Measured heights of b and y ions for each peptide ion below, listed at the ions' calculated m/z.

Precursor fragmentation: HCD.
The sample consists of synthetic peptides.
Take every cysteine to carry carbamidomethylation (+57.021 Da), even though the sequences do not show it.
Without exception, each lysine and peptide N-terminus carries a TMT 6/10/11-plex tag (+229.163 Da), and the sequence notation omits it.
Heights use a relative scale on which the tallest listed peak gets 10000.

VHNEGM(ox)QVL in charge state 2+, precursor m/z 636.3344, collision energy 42
{132.102, 400} y1
{231.170, 300} y2
{329.239, 1801} b1
{355.195, 2200} b4^2
{383.706, 10000} b5^2
{457.224, 3301} b6^2
{466.298, 3201} b2
{521.253, 400} b7^2
{580.340, 1300} b3
{709.383, 1200} b4
{766.405, 1801} b5
{913.440, 600} b6

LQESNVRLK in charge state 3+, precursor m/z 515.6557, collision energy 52
{343.254, 10000} b1
{372.768, 200} y4^2
{376.276, 9800} y1
{471.313, 8799} b2
{473.306, 1500} y6^2
{489.360, 7100} y2
{528.804, 300} b7^2
{600.355, 5098} b3
{601.856, 300} y8^2
{687.387, 2400} b4
{801.430, 2400} b5
{900.499, 800} b6
{1074.647, 300} y7
{1202.705, 300} y8

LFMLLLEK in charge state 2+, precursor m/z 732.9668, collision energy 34
{343.254, 10000} b1
{376.276, 7598} y1
{490.323, 7100} b2
{505.318, 5601} y2
{618.402, 7700} y3
{621.363, 7998} b3
{731.486, 6602} y4
{734.447, 9302} b4
{844.570, 5000} y5
{847.531, 7900} b5
{960.615, 3899} b6
{975.611, 4700} y6
{1089.658, 3201} b7
{1122.679, 7700} y7

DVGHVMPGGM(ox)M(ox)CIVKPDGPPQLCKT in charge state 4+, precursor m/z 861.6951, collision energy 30
{319.181, 714} y3^2
{319.677, 8213} b4^2
{345.197, 714} b1
{369.211, 8335} b5^2
{434.731, 3096} b6^2
{444.266, 357} b2
{477.323, 595} y2
{483.257, 119} b7^2
{488.278, 238} y6^2
{501.287, 1310} b3
{511.768, 357} b8^2
{536.805, 1786} y7^2
{540.279, 595} b9^2
{565.315, 357} y8^2
{613.797, 1190} b10^2
{637.354, 1786} y3
{638.346, 5356} b4
{671.355, 714} y10^2
{687.314, 476} b11^2
{701.692, 1666} b15^3
{737.414, 5952} b5
{750.438, 1071} y4
{767.330, 476} b12^2
{772.386, 1666} b17^3
{789.077, 119} y16^3
{791.393, 595} b18^3
{808.084, 119} y17^3
{823.744, 238} b19^3
{823.872, 357} b13^2
{849.984, 3096} y11^2
{859.442, 10000} y19^3
{868.455, 10000} b6
{873.406, 357} b14^2
{878.497, 238} y5
{898.781, 238} b21^3
{899.518, 2739} y12^2
{903.122, 952} y20^3
{956.061, 1190} y13^2
{975.549, 1666} y6
{1022.529, 119} b8
{1036.076, 1428} y14^2
{1052.035, 357} b15^2
{1072.602, 595} y7
{1079.551, 119} b9
{1109.594, 595} y15^2
{1129.624, 3691} y8
{1240.133, 357} y18^2
{1288.659, 1428} y19^2
{1341.703, 2500} y10

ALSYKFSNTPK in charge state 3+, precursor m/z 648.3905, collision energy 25
{301.207, 2700} b1
{376.276, 900} y1
{414.291, 2100} b2
{473.328, 7402} y2
{501.323, 1100} b3
{511.326, 4800} b5^2
{574.376, 2100} y3
{584.860, 5400} b6^2
{628.376, 4700} b7^2
{640.392, 1400} y7^2
{685.398, 5000} b8^2
{688.419, 2300} y4
{721.924, 3301} y8^2
{735.922, 10000} b9^2
{765.440, 5801} y9^2
{775.451, 2800} y5
{821.982, 5601} y10^2
{922.520, 2300} y6

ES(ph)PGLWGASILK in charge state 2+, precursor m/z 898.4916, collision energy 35
{359.213, 6001} b1
{376.276, 10000} y1
{489.360, 5898} y2
{526.211, 5601} b2
{602.444, 2000} y3
{635.890, 400} y10^2
{680.285, 1000} b4
{689.476, 3301} y4
{760.513, 1899} y5
{793.369, 2300} b5
{817.534, 6602} y6
{979.449, 1000} b6
{1003.614, 4800} y7
{1036.470, 400} b7
{1107.507, 400} b8
{1116.698, 1000} y8
{1173.719, 700} y9
{1270.772, 9800} y10
{1420.708, 400} b11

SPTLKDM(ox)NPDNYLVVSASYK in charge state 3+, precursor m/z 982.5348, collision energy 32
{317.202, 4099} b1
{376.276, 3701} y1
{493.326, 900} b5^2
{515.303, 300} b3
{539.339, 2600} y2
{550.839, 7002} b6^2
{624.357, 600} b7^2
{626.371, 5098} y3
{628.387, 800} b4
{681.379, 3201} b8^2
{697.408, 4099} y4
{729.905, 600} b9^2
{784.440, 10000} y5
{787.418, 5698} b10^2
{844.440, 2700} b11^2
{883.509, 8799} y6
{925.972, 4600} b12^2
{985.645, 300} b5
{1032.048, 4199} b14^2
{1081.582, 1600} b15^2
{1095.661, 2300} y8
{1100.672, 500} b6
{1160.617, 400} b17^2
{1204.133, 300} b18^2
{1258.724, 700} y9
{1315.201, 400} y19^2
{1361.750, 300} b8
{1372.767, 1100} y10
{1584.847, 400} y12

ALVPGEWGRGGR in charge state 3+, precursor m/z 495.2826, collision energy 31
{175.119, 900} y1
{232.140, 100} y2
{251.646, 200} y5^2
{289.162, 1000} y3
{301.207, 1300} b1
{344.686, 10000} y6^2
{409.207, 200} y7^2
{414.291, 4099} b2
{437.718, 200} y8^2
{486.244, 4199} y9^2
{502.284, 400} y5
{513.360, 8999} b3
{535.778, 1400} y10^2
{592.320, 1899} y11^2
{598.343, 600} b9^2
{655.364, 1300} b11^2
{667.434, 1500} b5
{688.364, 500} y6
{796.477, 4800} b6
{874.428, 300} y8
{971.481, 2000} y9

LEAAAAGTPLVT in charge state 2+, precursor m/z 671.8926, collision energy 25
{120.066, 100} y1
{219.134, 1700} y2
{343.254, 100} b1
{429.271, 5200} y4
{472.297, 100} b2
{543.334, 200} b3
{614.371, 600} b4
{685.408, 1400} b5
{756.445, 1600} b6
{813.467, 1500} b7
{871.488, 200} y10
{914.514, 10000} b8
{1124.651, 1600} b10

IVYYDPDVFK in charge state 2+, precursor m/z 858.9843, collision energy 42
{343.254, 10000} b1
{376.276, 3701} y1
{442.323, 5698} b2
{523.344, 2600} y2
{605.386, 2300} b3
{622.413, 2500} y3
{737.440, 300} y4
{768.449, 400} b4
{834.492, 3101} y5
{883.476, 1700} b5
{949.519, 200} y6
{1095.556, 300} b7

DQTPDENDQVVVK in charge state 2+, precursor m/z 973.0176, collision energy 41
{345.197, 10000} b1
{376.276, 8799} y1
{473.256, 9600} b2
{475.344, 6299} y2
{574.303, 8799} b3
{574.413, 4600} y3
{671.356, 100} b4
{673.481, 1500} y4
{786.383, 5098} b5
{801.540, 1600} y5
{915.426, 2000} b6
{1029.469, 1000} b7
{1030.609, 300} y7
{1144.496, 3401} b8
{1159.652, 500} y8
{1272.554, 2000} b9
{1274.679, 100} y9
{1470.691, 300} b11
{1569.759, 100} b12